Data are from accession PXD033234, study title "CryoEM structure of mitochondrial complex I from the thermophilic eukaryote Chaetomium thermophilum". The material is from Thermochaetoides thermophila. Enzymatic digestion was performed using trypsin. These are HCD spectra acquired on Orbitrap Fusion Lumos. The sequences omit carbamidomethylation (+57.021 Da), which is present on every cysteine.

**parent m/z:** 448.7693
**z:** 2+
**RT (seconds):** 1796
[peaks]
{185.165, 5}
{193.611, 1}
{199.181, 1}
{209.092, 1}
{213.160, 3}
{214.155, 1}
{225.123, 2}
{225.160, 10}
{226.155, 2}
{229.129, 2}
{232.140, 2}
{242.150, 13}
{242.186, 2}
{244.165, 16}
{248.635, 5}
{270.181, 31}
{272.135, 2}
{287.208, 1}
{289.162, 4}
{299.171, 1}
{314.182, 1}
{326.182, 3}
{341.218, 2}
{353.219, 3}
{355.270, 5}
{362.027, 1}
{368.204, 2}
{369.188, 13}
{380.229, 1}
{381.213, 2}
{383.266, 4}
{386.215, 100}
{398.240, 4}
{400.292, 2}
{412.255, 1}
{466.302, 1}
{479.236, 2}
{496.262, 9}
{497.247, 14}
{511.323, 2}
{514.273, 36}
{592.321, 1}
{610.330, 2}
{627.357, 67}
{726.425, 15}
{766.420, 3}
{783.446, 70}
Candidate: IGVLQPGGR
Confidence: 99%
Share of listed intensity explained: 86%
Cleavages seen: 7 of 8
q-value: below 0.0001
Taxon: Chaetomium thermophilum
Peak assignments: 185.165 = int. VL-CO | 193.611 = y4++ | 213.160 = int. VL | 214.155 = int. LQ-CO | 232.140 = y2 | 242.150 = int. LQ | 242.186 = a3 | 270.181 = b3 | 272.135 = y3-NH3 | 289.162 = y3 | 314.182 = y6++ | 341.218 = int. VLQ | 355.270 = a4 | 368.204 = y4-H2O | 369.188 = y4-NH3 | 383.266 = b4 | 386.215 = y4 | 398.240 = int. GVLQ | 497.247 = y5-NH3 | 511.323 = b5 | 514.273 = y5 | 610.330 = y6-NH3 | 627.357 = y6 | 726.425 = y7 | 766.420 = y8-NH3 | 783.446 = y8